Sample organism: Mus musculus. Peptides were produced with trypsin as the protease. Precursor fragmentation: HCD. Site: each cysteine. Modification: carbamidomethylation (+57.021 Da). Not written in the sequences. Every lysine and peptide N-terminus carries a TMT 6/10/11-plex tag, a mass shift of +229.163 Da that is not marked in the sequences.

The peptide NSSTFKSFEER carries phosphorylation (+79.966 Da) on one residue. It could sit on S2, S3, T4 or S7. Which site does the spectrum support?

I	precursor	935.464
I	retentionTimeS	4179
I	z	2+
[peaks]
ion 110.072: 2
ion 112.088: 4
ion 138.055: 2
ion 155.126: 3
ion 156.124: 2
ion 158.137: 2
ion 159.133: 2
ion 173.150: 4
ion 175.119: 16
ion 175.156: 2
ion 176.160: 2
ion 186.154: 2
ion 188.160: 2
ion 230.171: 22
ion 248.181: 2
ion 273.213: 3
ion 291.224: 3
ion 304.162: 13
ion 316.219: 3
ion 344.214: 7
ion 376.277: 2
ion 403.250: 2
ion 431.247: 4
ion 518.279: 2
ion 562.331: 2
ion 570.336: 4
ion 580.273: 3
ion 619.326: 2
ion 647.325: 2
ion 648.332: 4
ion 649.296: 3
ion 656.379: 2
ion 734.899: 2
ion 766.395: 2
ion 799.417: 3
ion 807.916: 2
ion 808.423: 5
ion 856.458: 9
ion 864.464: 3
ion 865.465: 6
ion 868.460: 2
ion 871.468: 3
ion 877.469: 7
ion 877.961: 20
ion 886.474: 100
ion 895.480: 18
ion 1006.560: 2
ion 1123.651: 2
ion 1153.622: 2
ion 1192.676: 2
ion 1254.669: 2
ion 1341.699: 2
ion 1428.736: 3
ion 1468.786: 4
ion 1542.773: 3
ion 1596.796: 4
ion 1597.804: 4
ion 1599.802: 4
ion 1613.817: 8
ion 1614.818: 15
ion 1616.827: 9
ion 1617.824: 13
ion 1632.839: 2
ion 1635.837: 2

The site is S7, that is, NSSTFKS[Phospho]FEER. The ions b6++ at 562.331, b4 at 619.326 and b5 at 766.395 fit S7 and not T4. What is seen for b3 at 518.279, b6++ at 562.331 and b5 at 766.395 fits S7 and does not fit S3. On the basis of b2 at 431.247, b3 at 518.279 and b5 at 766.395, the site that fits is S7, not S2.

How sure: 0.99
Fragment matches: precursor-H3PO4++ (886.474); whole tag (230.171); y1 (175.119); y2 (304.162); b1 (344.214); b9-H3PO4 (1468.786); imm. R-NH3 (112.088); b2 (431.247); y5-H3PO4 (649.296); y10-H3PO4 (1428.736); b10-H3PO4++ (799.417); y4 (580.273); a1 (316.219); b5 (766.395); b3 (518.279); b6++ (562.331); b4 (619.326); a2 (403.250); y8-H3PO4 (1254.669); b9-H3PO4++ (734.899); y7-H3PO4 (1153.622); b6 (1123.651); b7-H3PO4 (1192.676); y9-H3PO4 (1341.699); y6-H3PO4 (1006.560)